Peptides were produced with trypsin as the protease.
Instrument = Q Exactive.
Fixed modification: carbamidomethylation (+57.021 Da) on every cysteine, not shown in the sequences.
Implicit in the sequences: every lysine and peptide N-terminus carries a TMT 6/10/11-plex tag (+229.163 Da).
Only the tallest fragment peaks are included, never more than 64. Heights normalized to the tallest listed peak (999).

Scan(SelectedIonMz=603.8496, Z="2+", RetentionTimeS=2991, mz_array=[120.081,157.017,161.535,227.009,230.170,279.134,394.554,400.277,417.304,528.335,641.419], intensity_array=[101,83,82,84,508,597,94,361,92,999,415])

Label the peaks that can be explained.
279.134: y(2) +PY | 400.277: b(2) +GI | 528.335: b(3) +Q | 641.419: b(4) +I | 230.170: intact tag

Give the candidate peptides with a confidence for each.
GIQIVTSPY
How sure: highly likely